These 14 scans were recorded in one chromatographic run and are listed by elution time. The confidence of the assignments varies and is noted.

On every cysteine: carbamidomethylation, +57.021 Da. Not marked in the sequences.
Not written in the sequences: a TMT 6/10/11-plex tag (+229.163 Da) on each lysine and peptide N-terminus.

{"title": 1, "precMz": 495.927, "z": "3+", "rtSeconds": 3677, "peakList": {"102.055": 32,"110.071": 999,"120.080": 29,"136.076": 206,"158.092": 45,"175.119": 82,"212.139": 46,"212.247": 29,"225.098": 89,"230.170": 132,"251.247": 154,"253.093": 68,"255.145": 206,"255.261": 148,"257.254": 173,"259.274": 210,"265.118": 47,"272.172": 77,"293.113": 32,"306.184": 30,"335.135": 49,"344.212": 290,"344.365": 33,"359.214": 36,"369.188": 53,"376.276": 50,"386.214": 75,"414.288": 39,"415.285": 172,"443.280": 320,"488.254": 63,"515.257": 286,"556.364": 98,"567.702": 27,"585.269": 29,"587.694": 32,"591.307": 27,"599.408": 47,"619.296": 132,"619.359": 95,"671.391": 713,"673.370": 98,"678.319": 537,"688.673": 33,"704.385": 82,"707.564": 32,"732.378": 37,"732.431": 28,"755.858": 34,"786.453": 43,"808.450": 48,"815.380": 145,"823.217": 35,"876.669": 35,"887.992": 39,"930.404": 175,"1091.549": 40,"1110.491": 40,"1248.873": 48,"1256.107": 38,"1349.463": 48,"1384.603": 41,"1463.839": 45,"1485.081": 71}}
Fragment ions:
175.119  y(1) +R
272.172  y(2) +P
386.214  y(3) +N
515.257  y(4) +E
678.319  y(5) +Y
815.380  y(6) +H
930.404  y(7) +D
344.212  b(1) +N
443.280  b(2) +V
556.364  b(3) +I
671.391  b(4) +D
808.450  b(5) +H
158.092  y(1)-NH3
255.145  y(2)-NH3
369.188  y(3)-NH3
415.285  a(2)
225.098  internal-DH-CO
253.093  internal-DH
265.118  internal-YE-CO
293.113  internal-YE
102.055  E immonium
110.071  H immonium
136.076  Y immonium
230.170  cleaved tag
Likeliest peptide: NVIDHYENPR
Match confidence: 99%
Formula: C62[13C]4H101N18[15N]O20; Share of listed intensity explained: 68%; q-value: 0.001; Protein's organism: Mytilus galloprovincialis; Order taken from the database: none

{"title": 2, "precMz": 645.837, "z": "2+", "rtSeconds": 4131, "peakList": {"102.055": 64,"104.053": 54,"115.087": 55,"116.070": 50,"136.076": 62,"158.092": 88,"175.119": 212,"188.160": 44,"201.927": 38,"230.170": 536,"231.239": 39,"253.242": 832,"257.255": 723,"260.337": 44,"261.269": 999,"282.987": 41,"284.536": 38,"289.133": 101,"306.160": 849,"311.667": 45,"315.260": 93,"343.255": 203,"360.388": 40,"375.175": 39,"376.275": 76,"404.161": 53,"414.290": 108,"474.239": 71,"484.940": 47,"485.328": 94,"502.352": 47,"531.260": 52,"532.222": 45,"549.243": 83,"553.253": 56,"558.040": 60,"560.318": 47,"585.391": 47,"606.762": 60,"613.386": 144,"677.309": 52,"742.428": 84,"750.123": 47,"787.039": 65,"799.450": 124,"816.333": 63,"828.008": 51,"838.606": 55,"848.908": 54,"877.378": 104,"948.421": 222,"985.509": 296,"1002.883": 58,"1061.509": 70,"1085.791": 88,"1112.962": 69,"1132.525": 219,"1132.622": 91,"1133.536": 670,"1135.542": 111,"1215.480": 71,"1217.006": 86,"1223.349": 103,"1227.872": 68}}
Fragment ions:
175.119  y(1) +R
306.160  y(2) +M
549.243  y(5) +GAD
877.378  y(8) +AQE
948.421  y(9) +A
343.255  b(1) +L
414.290  b(2) +A
485.328  b(3) +A
613.386  b(4) +Q
742.428  b(5) +E
799.450  b(6) +G
985.509  b(8) +AD
158.092  y(1)-NH3
289.133  y(2)-NH3
404.161  y(3)-NH3
532.222  y(5)-NH3
315.260  a(1)
585.391  a(4)
102.055  E immonium
104.053  M immonium
230.170  cleaved tag
Likeliest peptide: LAAQEGADMR
Match confidence: 99%
Formula: C50[13C]4H92N15[15N]O18S; Share of listed intensity explained: 39%; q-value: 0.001; Protein's organism: Mytilus galloprovincialis; Order taken from the database: A7-D8

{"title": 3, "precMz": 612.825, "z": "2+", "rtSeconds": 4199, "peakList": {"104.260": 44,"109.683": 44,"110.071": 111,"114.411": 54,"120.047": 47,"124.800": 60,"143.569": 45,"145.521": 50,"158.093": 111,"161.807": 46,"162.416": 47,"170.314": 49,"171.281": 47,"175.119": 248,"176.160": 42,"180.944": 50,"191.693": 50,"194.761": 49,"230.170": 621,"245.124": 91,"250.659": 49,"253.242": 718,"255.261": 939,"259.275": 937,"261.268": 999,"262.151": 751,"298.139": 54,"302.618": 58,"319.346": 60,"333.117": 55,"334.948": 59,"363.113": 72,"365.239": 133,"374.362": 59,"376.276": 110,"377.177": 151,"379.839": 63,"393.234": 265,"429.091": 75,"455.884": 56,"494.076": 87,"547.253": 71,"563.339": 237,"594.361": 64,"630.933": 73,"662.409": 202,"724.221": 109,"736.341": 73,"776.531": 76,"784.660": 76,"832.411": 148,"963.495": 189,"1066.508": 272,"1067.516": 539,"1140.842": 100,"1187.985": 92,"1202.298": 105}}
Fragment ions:
175.119  y(1) +R
262.151  y(2) +S
377.177  y(3) +D
832.411  y(8)
393.234  b(1) +Y
563.339  b(3) +VA
662.409  b(4) +V
963.495  b(7) +ADD
158.093  y(1)-NH3
245.124  y(2)-NH3
365.239  a(1)
230.170  cleaved tag
Likeliest peptide: YVAVADDSR
Match confidence: 99%
Formula: C50[13C]4H86N13[15N]O18; Share of listed intensity explained: 31%; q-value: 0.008; Protein's organism: Mytilus galloprovincialis; Order taken from the database: V2-A3, A5-D6

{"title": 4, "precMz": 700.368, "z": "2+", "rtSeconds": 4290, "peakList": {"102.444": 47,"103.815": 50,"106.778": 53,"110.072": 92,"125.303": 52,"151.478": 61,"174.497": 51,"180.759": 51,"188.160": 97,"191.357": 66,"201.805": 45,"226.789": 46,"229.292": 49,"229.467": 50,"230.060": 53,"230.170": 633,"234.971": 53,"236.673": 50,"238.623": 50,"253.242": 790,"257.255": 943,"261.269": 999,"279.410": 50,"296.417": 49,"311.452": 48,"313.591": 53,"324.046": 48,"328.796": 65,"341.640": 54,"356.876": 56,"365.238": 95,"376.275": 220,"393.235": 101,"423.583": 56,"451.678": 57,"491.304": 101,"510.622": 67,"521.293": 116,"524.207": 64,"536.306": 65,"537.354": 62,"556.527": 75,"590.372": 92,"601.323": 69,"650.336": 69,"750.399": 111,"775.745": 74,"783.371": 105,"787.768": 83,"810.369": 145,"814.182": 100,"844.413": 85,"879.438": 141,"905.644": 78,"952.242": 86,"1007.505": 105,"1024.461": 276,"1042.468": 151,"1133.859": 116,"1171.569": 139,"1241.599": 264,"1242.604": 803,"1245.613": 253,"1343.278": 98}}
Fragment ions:
376.275  y(1) +K
491.304  y(2) +D
590.372  y(3) +V
750.399  y(4) +C
879.438  y(5) +E
1007.505  y(6) +Q
393.235  b(1) +Y
521.293  b(2) +Q
650.336  b(3) +E
810.369  b(4) +C
1024.461  b(6) +VD
365.238  a(1)
230.170  cleaved tag
Likeliest peptide: YQECVDK
Match confidence: 99%
Formula: C55[13C]8H100N12[15N]2O19S; Share of listed intensity explained: 24%; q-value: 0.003; Protein's organism: Mytilus galloprovincialis; Order taken from the database: none

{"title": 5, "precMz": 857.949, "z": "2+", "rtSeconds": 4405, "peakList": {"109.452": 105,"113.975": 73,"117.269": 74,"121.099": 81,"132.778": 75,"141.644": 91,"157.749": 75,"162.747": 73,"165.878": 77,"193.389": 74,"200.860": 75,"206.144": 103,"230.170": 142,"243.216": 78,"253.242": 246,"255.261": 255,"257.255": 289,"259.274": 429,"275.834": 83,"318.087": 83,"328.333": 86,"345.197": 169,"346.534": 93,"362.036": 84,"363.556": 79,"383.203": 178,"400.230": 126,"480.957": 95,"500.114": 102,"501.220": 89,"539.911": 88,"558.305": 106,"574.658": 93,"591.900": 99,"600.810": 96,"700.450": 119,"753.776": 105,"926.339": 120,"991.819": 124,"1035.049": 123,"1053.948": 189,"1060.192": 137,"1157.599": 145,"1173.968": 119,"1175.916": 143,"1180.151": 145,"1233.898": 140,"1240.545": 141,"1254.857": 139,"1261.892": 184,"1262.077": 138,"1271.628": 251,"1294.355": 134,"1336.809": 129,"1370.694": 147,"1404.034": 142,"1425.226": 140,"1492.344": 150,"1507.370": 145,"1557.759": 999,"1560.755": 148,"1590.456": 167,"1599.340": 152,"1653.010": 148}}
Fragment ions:
400.230  y(3) +PQR
1157.599  y(10)
1271.628  y(11) +N
1370.694  y(12) +V
345.197  b(1) +D
558.305  b(3) +VN
383.203  y(3)-NH3
230.170  cleaved tag
Likeliest peptide: DVNVSQVQSEPQR
Match confidence: 90%
Formula: C68[13C]4H120N21[15N]O26; Share of listed intensity explained: 14%; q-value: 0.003; Protein's organism: Mytilus galloprovincialis; Order taken from the database: V4-E10, P11-R13

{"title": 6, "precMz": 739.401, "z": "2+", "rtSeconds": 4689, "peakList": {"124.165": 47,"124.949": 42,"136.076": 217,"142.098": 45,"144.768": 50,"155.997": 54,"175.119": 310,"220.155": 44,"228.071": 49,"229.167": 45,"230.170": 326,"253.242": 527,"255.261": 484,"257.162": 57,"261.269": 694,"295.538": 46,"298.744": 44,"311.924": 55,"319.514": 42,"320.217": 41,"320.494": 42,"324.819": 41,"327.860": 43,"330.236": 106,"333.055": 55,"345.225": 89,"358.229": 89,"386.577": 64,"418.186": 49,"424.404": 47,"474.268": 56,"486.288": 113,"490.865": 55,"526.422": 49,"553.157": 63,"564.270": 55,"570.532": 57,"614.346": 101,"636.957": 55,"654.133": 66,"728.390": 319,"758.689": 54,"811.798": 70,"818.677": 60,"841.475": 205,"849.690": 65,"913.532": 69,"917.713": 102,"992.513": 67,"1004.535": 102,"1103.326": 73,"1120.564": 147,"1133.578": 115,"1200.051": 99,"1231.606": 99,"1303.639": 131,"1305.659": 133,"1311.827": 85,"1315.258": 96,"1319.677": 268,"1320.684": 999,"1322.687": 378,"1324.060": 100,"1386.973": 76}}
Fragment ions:
175.119  y(1) +R
345.225  y(3) +AV
474.268  y(4) +E
992.513  y(8)
358.229  b(1) +Q
486.288  b(2) +Q
614.346  b(3) +Q
728.390  b(4) +N
841.475  b(5) +L
1004.535  b(6) +Y
1133.578  b(7) +E
257.162  y(2)-NH3
330.236  a(1)
136.076  Y immonium
230.170  cleaved tag
Likeliest peptide: QQQNLYEAVR
Match confidence: 99%
Formula: C61[13C]4H105N18[15N]O20; Share of listed intensity explained: 27%; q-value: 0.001; Order taken from the database: A8-V9

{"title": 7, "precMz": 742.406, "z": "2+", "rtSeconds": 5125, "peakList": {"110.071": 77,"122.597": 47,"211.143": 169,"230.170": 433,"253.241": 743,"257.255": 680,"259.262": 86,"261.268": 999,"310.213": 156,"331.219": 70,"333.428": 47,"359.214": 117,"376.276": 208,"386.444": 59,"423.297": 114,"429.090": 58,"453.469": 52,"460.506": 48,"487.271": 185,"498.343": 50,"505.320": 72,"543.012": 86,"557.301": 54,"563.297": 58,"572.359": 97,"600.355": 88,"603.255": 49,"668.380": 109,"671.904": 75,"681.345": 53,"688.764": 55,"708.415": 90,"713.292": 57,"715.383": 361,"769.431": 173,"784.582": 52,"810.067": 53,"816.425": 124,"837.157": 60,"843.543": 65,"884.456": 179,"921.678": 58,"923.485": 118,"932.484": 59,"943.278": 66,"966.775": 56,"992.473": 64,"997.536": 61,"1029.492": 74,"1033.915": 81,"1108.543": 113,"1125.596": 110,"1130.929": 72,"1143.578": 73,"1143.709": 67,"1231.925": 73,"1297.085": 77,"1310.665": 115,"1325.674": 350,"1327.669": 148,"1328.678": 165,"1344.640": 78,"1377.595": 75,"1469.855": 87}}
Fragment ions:
376.276  y(1) +K
505.320  y(2) +E
668.380  y(3) +Y
769.431  y(4) +T
884.456  y(5) +D
997.536  y(6) +I
1125.596  y(7) +Q
563.297  y(7) 2+
359.214  b(1) +E
487.271  b(2) +Q
600.355  b(3) +I
715.383  b(4) +D
816.425  b(5) +T
1108.543  b(7) +YE
331.219  a(1)
572.359  a(3)
230.170  cleaved tag
Likeliest peptide: EQIDTYEK
Match confidence: 99%
Formula: C60[13C]8H108N12[15N]2O22; Share of listed intensity explained: 30%; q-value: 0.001; Order taken from the database: none

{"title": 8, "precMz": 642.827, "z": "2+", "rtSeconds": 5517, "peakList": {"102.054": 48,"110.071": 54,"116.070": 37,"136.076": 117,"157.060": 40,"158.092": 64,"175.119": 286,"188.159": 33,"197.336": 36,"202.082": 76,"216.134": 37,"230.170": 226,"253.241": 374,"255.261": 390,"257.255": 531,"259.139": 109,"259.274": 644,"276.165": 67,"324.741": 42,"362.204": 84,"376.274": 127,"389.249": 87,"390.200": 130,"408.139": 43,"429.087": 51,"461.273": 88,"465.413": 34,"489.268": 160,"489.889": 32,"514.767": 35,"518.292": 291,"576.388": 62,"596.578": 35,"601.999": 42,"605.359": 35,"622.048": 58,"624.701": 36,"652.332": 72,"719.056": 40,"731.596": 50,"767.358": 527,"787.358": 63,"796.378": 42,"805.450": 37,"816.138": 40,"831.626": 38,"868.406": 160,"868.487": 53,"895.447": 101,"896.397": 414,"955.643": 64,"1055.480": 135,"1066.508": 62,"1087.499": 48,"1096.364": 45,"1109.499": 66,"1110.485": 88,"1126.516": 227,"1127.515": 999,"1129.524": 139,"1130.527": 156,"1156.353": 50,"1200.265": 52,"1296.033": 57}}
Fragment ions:
175.119  y(1) +R
276.165  y(2) +T
389.249  y(3) +I
518.292  y(4) +E
796.378  y(6) +YD
895.447  y(7) +V
390.200  b(1) +C
489.268  b(2) +V
652.332  b(3) +Y
767.358  b(4) +D
896.397  b(5) +E
158.092  y(1)-NH3
259.139  y(2)-NH3
362.204  a(1)
461.273  a(2)
868.406  a(5)
408.139  internal-YDE
102.054  E immonium
136.076  Y immonium
230.170  cleaved tag
Likeliest peptide: CVYDEITR
Match confidence: 99%
Formula: C52[13C]4H90N13[15N]O18S; Share of listed intensity explained: 37%; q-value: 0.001; Protein's organism: Mytilus galloprovincialis; Order taken from the database: none

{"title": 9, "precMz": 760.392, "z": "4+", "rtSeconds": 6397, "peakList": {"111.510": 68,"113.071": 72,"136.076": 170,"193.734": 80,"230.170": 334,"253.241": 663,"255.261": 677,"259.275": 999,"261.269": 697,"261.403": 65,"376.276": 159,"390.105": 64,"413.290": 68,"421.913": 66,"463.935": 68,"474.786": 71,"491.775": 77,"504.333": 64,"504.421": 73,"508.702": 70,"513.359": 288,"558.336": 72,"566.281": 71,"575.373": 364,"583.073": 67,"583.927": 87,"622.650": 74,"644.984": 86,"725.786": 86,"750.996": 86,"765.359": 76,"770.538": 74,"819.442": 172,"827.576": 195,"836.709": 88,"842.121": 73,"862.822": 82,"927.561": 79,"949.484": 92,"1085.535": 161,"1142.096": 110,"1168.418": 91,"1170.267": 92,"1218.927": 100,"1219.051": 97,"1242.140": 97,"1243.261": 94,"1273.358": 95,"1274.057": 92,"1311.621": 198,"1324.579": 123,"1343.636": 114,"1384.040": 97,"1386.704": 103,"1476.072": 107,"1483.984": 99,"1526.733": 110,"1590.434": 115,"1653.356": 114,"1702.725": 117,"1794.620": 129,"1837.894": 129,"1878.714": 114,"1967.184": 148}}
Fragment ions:
376.276  y(1) +K
504.333  y(2) +Q
575.373  y(3) +A
819.442  y(5) +ED
513.359  b(3) +ALV
136.076  Y immonium
230.170  cleaved tag
Likeliest peptide: ALVQGGRDTDDVDYTRVEEDAQK
Match confidence: 60%

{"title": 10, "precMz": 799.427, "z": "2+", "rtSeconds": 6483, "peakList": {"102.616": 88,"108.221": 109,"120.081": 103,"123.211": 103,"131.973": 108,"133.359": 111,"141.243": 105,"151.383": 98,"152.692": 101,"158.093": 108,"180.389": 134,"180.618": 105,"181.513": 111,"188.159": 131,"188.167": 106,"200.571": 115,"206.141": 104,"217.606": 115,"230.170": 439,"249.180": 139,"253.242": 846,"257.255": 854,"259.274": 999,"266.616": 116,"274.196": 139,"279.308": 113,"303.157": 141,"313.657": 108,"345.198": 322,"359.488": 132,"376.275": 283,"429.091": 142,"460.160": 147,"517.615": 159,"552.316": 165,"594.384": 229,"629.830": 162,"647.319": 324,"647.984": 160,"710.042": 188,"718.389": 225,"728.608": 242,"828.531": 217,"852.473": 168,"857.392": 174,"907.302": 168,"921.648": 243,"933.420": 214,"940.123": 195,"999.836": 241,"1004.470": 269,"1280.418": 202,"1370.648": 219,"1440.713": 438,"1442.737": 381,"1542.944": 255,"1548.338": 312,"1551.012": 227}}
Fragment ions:
376.275  y(1) +K
594.384  y(3) +AF
852.473  y(5) +EE
345.198  b(1) +D
647.319  b(4) +STN
1004.470  b(7) +VEE
120.081  F immonium
230.170  cleaved tag
Likeliest peptide: DSTNVEEAFK
Match confidence: 90%
Formula: C64[13C]8H114N14[15N]2O24; Share of listed intensity explained: 17%; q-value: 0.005; Protein's organism: Mytilus galloprovincialis; Order taken from the database: S2-N4, A8-F9

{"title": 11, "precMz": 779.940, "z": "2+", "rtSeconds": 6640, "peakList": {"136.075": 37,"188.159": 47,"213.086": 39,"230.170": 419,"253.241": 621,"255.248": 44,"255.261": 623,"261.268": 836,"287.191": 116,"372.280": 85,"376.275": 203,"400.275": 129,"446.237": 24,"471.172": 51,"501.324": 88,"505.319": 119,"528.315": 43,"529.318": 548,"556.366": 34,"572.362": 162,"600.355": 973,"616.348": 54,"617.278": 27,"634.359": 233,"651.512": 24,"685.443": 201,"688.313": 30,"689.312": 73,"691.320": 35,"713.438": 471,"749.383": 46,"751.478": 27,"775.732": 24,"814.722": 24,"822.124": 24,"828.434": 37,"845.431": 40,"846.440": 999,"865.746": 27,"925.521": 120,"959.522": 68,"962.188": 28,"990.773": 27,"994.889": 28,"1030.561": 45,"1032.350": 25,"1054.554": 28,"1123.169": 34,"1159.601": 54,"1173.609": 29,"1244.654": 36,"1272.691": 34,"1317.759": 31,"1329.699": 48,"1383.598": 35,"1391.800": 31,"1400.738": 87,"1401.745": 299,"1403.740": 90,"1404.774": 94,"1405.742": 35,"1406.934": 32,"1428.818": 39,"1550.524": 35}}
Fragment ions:
376.275  y(1) +K
505.319  y(2) +E
634.359  y(3) +E
749.383  y(4) +D
846.440  y(5) +P
959.522  y(6) +I
1030.561  y(7) +A
1159.601  y(8) +E
1272.691  y(9) +L
287.191  b(1) +G
400.275  b(2) +L
529.318  b(3) +E
600.355  b(4) +A
713.438  b(5) +I
925.521  b(7) +PD
1054.554  b(8) +E
616.348  y(3)-H2O
828.434  y(5)-H2O
372.280  a(2)
501.324  a(3)
572.362  a(4)
685.443  a(5)
213.086  internal-PD
471.172  internal-PDEE
230.170  cleaved tag
Likeliest peptide: GLEAIPDEEK
Match confidence: 99%
Formula: C63[13C]8H117N13[15N]2O23; Share of listed intensity explained: 59%; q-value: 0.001; Protein's organism: Mytilus galloprovincialis; Order taken from the database: none

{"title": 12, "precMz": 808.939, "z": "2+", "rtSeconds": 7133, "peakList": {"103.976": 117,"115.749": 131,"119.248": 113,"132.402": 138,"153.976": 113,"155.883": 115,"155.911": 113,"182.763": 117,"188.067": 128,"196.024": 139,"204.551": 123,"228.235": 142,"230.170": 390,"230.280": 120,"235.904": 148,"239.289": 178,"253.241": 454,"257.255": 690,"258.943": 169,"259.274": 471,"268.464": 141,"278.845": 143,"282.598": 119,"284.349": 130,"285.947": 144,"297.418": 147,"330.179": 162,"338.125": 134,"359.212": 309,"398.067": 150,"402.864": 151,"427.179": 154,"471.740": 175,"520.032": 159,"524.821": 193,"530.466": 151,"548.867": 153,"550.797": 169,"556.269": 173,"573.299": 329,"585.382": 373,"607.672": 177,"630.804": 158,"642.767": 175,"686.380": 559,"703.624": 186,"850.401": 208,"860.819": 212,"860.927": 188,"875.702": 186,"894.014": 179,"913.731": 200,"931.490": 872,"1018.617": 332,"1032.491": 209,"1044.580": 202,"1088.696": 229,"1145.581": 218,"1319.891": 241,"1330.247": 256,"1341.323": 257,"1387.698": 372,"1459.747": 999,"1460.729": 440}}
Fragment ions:
573.299  y(5)
686.380  y(6) +I
1032.491  y(10)
1145.581  y(11) +L
359.212  b(1) +E
585.382  b(3) +LL
931.490  b(7)
1044.580  b(8) +I
330.179  y(3)-NH3
556.269  y(5)-NH3
230.170  cleaved tag
Likeliest peptide: ELLSSGDIPEATR
Match confidence: 90%
Formula: C66[13C]4H118N17[15N]O25; Share of listed intensity explained: 25%; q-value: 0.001; Protein's organism: Mytilus galloprovincialis; Order taken from the database: S4-D7, P9-R13

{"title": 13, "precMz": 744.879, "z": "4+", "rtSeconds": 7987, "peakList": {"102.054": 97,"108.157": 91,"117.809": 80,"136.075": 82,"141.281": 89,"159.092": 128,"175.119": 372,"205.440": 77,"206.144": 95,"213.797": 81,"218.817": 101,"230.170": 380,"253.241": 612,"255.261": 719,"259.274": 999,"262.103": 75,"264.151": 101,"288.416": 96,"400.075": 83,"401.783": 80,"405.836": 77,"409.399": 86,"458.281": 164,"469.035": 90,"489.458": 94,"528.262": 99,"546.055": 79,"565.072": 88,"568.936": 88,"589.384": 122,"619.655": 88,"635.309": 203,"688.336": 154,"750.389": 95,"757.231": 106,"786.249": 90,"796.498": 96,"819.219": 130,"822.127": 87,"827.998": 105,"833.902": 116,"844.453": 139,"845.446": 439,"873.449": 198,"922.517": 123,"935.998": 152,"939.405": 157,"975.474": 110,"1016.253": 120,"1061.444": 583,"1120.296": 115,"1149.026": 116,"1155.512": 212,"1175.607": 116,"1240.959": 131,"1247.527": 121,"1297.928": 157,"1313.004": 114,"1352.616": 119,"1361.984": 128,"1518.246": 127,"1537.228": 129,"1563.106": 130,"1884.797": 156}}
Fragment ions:
175.119  y(1) +R
635.309  y(6)
845.446  y(8) +PI
688.336  b(4)
1061.444  b(7) +EED
1247.527  b(8) +W
102.054  E immonium
159.092  W immonium
230.170  cleaved tag
Likeliest peptide: DVEDEEDWIREKEPIASSTNR
Match confidence: 90%
Formula: C121[13C]8H204N32[15N]2O46; Share of listed intensity explained: 23%; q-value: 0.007; Protein's organism: Mytilus galloprovincialis; Order taken from the database: D1-D4, E5-D7, I9-E13, P14-I15, A16-N20

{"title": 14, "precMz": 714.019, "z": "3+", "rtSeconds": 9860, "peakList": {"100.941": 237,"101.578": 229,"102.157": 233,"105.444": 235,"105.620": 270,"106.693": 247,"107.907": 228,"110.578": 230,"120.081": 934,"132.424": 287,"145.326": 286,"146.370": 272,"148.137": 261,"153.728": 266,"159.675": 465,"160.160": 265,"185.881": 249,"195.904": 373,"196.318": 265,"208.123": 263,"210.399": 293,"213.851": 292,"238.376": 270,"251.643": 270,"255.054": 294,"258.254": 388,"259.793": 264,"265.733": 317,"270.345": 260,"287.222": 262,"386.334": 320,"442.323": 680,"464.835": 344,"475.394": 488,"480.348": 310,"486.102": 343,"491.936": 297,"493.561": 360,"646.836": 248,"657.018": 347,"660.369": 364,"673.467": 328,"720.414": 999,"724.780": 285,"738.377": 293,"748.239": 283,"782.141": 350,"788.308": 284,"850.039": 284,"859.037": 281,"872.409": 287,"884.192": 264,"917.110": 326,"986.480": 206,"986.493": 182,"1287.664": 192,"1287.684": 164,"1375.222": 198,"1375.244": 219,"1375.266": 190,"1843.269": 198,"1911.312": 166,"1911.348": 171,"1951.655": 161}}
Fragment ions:
660.369  y(6)
986.493  y(9) +PDN
442.323  b(2) +VL
720.414  b(4) +YD
872.409  y(8)-NH3
120.081  F immonium
Likeliest peptide: VLYDFDGDPDNGELSVR
Match confidence: 90%
Formula: C91[13C]4H143N22[15N]O33; Share of listed intensity explained: 18%; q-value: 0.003; Protein's organism: Mytilus galloprovincialis; Order taken from the database: V1-L2, Y3-D4, F5-D8, P9-N11, G12-R17

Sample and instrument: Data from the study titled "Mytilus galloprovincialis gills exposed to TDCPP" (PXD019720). Derived from Mytilus galloprovincialis. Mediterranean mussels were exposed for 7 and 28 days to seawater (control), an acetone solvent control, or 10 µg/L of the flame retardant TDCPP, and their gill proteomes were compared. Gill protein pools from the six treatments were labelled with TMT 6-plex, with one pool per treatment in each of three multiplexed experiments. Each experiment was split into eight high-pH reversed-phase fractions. Conditions of this sample: run type: fraction series; material: gills; mixed conditions: control, solvent control (acetone) and TDCPP 10 µg/L at 7 and 28 days; extract: high pH reversed-phase peptide fraction; fraction: fraction 2. Digested with trypsin. Acquired on LTQ Orbitrap Elite.